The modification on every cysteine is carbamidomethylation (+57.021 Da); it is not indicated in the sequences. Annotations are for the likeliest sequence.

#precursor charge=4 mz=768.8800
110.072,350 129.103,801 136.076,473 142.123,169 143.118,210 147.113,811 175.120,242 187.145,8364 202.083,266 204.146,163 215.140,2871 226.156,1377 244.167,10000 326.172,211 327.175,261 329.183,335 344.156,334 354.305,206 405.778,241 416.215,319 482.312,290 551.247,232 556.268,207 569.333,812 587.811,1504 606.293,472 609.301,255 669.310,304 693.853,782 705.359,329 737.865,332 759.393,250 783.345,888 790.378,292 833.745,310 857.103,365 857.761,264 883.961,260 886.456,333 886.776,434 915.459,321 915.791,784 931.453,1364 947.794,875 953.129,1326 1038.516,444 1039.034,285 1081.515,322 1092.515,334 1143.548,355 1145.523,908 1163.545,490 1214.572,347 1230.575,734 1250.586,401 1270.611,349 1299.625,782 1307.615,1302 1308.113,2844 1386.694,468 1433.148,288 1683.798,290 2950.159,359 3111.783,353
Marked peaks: 110.072: immonium H; 129.103: y(1)-H2O; 136.076: immonium Y; 147.113: y(1); 187.145: a(2); 202.083: internal NS; 215.140: b(2); 226.156: y(2)-H2O; 244.167: y(2); 326.172: internal PID; 329.183: b(3); 416.215: b(4); 569.333: y(5); 587.811: y(10)++; 606.293: internal PEHLE; 693.853: y(12)++; 833.745: y(22)+++; 1386.694: y(12)
Top candidate: TLNSSAASQ[Deamidated]HPEYLVSPDPEHLEPIDPK
Conf.: leaning
Lower-ranked matches: TLNSSAASQHPEYLVSPDPEHLEPIDPK as its M+1 isotope [doubtful]
The 1 Da shift has two readings: isotope or deamidation.
Source protein: Nocturnin (NOCT, Q9UK39)

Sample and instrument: The sample was obtained from Homo sapiens. Digestion: trypsin. Spectra were acquired by HCD fragmentation.